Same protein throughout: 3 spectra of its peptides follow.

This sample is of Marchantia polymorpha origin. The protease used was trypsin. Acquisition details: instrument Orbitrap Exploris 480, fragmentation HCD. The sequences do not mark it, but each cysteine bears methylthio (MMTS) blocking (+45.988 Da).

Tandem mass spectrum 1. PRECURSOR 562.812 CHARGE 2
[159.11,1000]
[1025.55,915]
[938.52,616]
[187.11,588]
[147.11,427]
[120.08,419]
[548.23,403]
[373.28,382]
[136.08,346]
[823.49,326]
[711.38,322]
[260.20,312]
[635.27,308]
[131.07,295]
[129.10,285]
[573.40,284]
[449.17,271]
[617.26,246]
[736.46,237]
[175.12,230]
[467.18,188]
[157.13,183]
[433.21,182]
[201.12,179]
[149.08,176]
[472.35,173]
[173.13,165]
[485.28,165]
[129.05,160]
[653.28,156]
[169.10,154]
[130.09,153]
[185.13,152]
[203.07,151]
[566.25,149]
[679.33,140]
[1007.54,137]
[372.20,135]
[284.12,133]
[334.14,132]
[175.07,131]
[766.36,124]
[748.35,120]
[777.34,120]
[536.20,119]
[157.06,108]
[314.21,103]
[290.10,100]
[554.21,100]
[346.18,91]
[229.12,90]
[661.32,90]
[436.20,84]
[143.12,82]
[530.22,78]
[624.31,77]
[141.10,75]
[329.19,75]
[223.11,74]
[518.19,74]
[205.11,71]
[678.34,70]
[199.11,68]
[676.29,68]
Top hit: VSDSYTVILK
Match confidence: 99%
Close rivals: nothing close
Peak identities: [(147.11, "y1 +K"), (260.20, "y2 +L"), (373.28, "y3 +I"), (472.35, "y4 +V"), (573.40, "y5 +T"), (736.46, "y6 +Y"), (823.49, "y7 +S"), (938.52, "y8 +D"), (1025.55, "y9 +S"), (187.11, "b2 +VS"), (653.28, "b6"), (129.10, "y1-H2O"), (130.09, "y1-NH3"), (1007.54, "y9-H2O"), (169.10, "b2-H2O"), (284.12, "b3-H2O"), (635.27, "b6-H2O"), (159.11, "a2"), (173.13, "internal TV-CO"), (175.07, "internal SD-CO"), (201.12, "internal TV"), (203.07, "internal SD"), (290.10, "internal SDS"), (314.21, "internal TVI"), (467.18, "internal DSYT"), (136.08, "imm(Y)")]

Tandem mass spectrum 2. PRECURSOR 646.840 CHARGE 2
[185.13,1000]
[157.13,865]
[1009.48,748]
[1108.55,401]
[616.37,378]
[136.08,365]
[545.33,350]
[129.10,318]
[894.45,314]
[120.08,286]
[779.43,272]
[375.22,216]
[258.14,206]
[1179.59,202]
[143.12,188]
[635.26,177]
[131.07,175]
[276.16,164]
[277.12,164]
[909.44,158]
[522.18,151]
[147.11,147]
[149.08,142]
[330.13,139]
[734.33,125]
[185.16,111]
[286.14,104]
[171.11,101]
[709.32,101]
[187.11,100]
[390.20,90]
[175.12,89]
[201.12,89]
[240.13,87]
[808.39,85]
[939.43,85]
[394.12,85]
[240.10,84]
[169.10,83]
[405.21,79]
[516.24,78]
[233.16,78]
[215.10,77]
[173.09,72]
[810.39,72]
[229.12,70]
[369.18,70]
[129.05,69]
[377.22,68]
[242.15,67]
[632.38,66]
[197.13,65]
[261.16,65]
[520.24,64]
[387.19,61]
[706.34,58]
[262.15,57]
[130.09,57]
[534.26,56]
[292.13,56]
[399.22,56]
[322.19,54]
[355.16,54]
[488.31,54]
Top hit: LAVDDYAGLVEK
Match confidence: 99%
Close rivals: nothing close
Peak identities: [(147.11, "y1 +K"), (276.16, "y2 +E"), (375.22, "y3 +V"), (488.31, "y4 +L"), (545.33, "y5 +G"), (616.37, "y6 +A"), (779.43, "y7 +Y"), (894.45, "y8 +D"), (1009.48, "y9 +D"), (1108.55, "y10 +V"), (1179.59, "y11 +A"), (185.13, "b2 +LA"), (399.22, "b4 +VD"), (129.10, "y1-H2O"), (130.09, "y1-NH3"), (258.14, "y2-H2O"), (157.13, "a2"), (143.12, "internal AV-CO"), (171.11, "internal AV"), (187.11, "internal VD-CO"), (201.12, "internal VE-CO"), (215.10, "internal VD"), (229.12, "internal VE"), (242.15, "internal AGL"), (286.14, "internal AVD"), (292.13, "internal YAG"), (330.13, "internal VDD"), (394.12, "internal DDY"), (405.21, "internal YAGL"), (136.08, "imm(Y)")]

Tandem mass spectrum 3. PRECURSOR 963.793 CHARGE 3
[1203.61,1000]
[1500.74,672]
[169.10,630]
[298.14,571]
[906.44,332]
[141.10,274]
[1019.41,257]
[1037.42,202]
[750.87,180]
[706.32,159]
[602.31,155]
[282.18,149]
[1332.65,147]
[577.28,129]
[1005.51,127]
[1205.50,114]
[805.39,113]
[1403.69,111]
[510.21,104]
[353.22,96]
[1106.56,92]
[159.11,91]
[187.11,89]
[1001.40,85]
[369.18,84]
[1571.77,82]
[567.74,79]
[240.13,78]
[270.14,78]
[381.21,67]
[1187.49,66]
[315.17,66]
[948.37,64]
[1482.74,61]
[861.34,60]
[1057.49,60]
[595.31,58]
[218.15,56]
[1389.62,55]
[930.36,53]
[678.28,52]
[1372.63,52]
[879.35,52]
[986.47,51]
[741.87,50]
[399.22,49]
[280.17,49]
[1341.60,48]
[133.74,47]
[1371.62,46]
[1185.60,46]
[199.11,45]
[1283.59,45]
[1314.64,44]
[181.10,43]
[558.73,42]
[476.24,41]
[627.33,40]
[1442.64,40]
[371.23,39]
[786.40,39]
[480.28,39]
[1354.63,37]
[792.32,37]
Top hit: SVQSEM(+15.99)GGSSAPALAPAEPTVTVETEEAK
Match confidence: 99%
Close rivals: nothing close
Peak identities: [(218.15, "y2 +AK"), (476.24, "y4 +EE"), (577.28, "y5 +T"), (706.32, "y6 +E"), (805.39, "y7 +V"), (906.44, "y8 +T"), (1005.51, "y9 +V"), (1106.56, "y10 +T"), (1203.61, "y11 +P"), (602.31, "y11++"), (1332.65, "y12 +E"), (1403.69, "y13 +A"), (1500.74, "y14 +P"), (750.87, "y14++"), (1571.77, "y15 +A"), (786.40, "y15++"), (187.11, "b2 +SV"), (315.17, "b3 +Q"), (678.28, "b6 +SEM(+15.99)"), (792.32, "b8 +GG"), (879.35, "b9 +S"), (1037.42, "b11 +SA"), (1205.50, "b13 +PA"), (1389.62, "b15 +LA"), (1185.60, "y11-H2O"), (1314.64, "y12-H2O"), (1482.74, "y14-H2O"), (741.87, "y14-H2O++"), (169.10, "b2-H2O"), (298.14, "b3-NH3"), (861.34, "b9-H2O"), (948.37, "b10-H2O"), (1019.41, "b11-H2O"), (1187.49, "b13-H2O"), (1371.62, "b15-H2O"), (159.11, "a2"), (181.10, "internal PT-H2O"), (199.11, "internal PT"), (240.13, "internal APA"), (282.18, "internal PAL"), (353.22, "internal APAL"), (369.18, "internal APAE"), (399.22, "internal PTVT"), (595.31, "internal PAEPTV"), (627.33, "internal PTVTVE"), (1372.63, "b15-H2O iso1")]

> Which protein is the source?
Nuclear/nucleolar GTPase 2 (AXG93_4343s1040, A0A176VU66).

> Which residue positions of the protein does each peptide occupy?
VSDSYTVILK (98-107), LAVDDYAGLVEK (148-159), SVQSEMGGSSAPALAPAEPTVTVETEEAK (578-606).

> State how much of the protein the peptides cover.
Out of 643 residues, 51; that is 8%.